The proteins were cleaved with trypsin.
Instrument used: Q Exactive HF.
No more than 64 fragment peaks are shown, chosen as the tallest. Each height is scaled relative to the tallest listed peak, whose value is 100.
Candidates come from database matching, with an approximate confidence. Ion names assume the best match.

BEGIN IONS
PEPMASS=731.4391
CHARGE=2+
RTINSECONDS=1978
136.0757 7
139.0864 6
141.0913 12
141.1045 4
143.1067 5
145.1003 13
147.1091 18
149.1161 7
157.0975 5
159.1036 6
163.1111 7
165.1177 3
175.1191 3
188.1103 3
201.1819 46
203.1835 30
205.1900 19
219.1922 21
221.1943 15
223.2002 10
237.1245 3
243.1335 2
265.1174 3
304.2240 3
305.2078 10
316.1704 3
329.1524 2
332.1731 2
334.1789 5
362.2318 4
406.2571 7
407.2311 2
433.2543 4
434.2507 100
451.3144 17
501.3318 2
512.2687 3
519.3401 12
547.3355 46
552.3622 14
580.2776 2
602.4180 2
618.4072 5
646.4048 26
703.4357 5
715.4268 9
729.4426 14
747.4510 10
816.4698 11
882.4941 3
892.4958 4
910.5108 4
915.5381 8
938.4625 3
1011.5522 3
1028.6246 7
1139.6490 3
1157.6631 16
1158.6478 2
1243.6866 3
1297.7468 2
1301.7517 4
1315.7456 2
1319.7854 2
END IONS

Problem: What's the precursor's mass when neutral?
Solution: The m/z less the proton mass (1.00728), all multiplied by 2, is 1460.864 Da.

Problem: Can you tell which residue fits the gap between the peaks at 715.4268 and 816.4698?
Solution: They sit 101.0430 apart, and that matches threonine (T) (residue mass 101.0477).

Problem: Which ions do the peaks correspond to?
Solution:
y1 +K(+304.21): 451.3144
y2 +T: 552.3622
y3 +Y: 715.4268
y4 +T: 816.4698
y5 +V: 915.5381
y6 +I: 1028.6246
b1 +(+304.21)-E: 434.2507
b2 +I: 547.3355
b3 +V: 646.4048
b4 +T: 747.4510
b5 +Y: 910.5108
b6 +T: 1011.5522
b4-H2O: 729.4426
b5-H2O: 892.4958
a1: 406.2571
a2: 519.3401
a3: 618.4072
TY internal: 265.1174
immonium Y: 136.0757
whole tag: 305.2078

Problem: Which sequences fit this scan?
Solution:
- (+304.21)-EIVTYTK(+304.21), probability 99%

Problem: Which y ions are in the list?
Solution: y1, y2, y3, y4, y5 and y6.

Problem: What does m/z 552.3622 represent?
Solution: m/z 552.3622, ion y2, the last 2 residues (TK), charge 1+.